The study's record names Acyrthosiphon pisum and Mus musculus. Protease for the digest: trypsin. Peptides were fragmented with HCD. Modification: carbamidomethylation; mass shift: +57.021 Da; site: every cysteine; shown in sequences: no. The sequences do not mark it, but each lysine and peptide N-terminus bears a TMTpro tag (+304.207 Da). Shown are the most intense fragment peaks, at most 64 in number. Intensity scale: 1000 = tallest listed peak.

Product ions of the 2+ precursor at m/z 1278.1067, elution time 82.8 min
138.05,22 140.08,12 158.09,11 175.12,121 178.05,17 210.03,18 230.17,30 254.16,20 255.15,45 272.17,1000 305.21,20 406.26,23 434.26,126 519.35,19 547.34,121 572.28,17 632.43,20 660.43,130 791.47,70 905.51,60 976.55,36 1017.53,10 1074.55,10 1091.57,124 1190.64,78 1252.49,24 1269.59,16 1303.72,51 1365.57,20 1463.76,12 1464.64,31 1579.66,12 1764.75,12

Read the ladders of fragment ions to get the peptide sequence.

For the precursor at m/z 1278.1067 in charge state 2+, the neutral mass is 2554.199 Da.

y ions read from the C-terminal end; the starting point is water plus a proton (19.018):
y1 175.12: +156.10 = R
y2 272.17: +97.05 = P
y? 572.28: +300.11 = a gap that may be H + Y, or N + W (this step gives no order)
y? 1252.49: +680.21 = residues not identified by this step
y? 1365.57: +113.08 = L/I
y? 1464.64: +99.07 = V
y? 1579.66: +115.02 = D
y? 1764.75: +185.09 = a gap that may be A + N, or G + Q (this step gives no order)
How far from the last y ion to MH+? 790.46 = residues not identified by this step

From a start of one proton (1.007), the b ions read from the N-terminal end:
b1 434.26: +433.25 = E with the terminal +304.21
b2 547.34: +113.08 = L/I
b3 660.43: +113.09 = L/I
b4 791.47: +131.04 = M
b5 905.51: +114.04 = N
b6 976.55: +71.04 = A
b7 1091.57: +115.02 = D
b8 1190.64: +99.07 = V
b9 1303.72: +113.08 = L/I
b10 1463.76: +160.04 = C(+57.02)

Given the precursor mass, the b ion at 1463.76 and the y ion at 572.28 break bonds that are 520.17 apart: residues not identified by this step

What the steps support is ELLMNADVLC{520.17}{300.11}PR; they leave the rest open. L stands for leucine or isoleucine, which have the same mass.

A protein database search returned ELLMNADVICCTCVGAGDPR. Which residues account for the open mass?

- C[Carbamidomethyl]TC[Carbamidomethyl]V: calculated 520.177, observed 520.17
- GAGD: calculated 300.107, observed 300.11
Its calculated mass is 2554.197 Da, and the precursor gives 2554.199.

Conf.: confident
Fragment assignments: y1-NH3 at 158.09, y1 at 175.12, y2-H2O at 254.16, y2-NH3 at 255.15, y2 at 272.17, tag ion at 305.21, a1 at 406.26, b1 at 434.26, a2 at 519.35, b2 at 547.34, y6 at 572.28, a3 at 632.43, b3 at 660.43, b4 at 791.47, b5 at 905.51, b6 at 976.55, b7-NH3 at 1074.55, b7 at 1091.57, b8 at 1190.64, y11 at 1252.49, p-NH3++ at 1269.59, b9 at 1303.72, y12 at 1365.57, b10 at 1463.76, y13 at 1464.64, y14 at 1579.66, y16 at 1764.75